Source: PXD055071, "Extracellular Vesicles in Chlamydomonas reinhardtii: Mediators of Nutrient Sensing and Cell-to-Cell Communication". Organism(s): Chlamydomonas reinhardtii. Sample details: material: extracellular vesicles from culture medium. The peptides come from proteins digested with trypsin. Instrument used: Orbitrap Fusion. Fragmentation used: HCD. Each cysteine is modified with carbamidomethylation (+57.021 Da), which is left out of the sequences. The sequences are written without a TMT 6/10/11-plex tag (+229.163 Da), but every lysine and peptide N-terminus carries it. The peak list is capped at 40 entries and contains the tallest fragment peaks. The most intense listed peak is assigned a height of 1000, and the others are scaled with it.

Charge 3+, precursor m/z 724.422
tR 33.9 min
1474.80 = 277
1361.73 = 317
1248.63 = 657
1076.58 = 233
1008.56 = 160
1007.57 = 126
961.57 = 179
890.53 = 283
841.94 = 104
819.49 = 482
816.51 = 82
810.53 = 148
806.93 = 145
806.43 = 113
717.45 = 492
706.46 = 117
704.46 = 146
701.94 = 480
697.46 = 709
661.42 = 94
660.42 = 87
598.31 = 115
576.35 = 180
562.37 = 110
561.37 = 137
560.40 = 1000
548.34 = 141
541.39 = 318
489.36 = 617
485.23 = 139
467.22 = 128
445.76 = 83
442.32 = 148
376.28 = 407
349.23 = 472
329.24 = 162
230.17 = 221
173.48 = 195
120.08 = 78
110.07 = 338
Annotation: y3 = 560.40 | y4 = 697.46 | b10 = 1248.63 | y2 = 489.36 | b5 = 819.49 | y4++ = 349.23 | y1 = 376.28 | immonium H = 110.07 | b3 = 541.39 | b11 = 1361.73 | b6 = 890.53 | b12 = 1474.80 | b8 = 1076.58 | whole tag = 230.17 | b7 = 961.57 | b1 = 329.24 | b2 = 442.32 | y5 = 810.53 | b4 = 704.46 | y13-H2O++ = 806.93 | y8++ = 548.34 | b13++ = 806.43 | b14++ = 841.94
Best candidate: VLVYDAADGDLLHALK
Match confidence: secure
Chemical formula: C94[13C]8H165N21[15N]2O28
Share of listed intensity explained: 73%
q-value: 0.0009
Organism: Chlamydomonas reinhardtii
Measured neutral mass: 2170.244 Da
Stretches of unproven order: G9-D10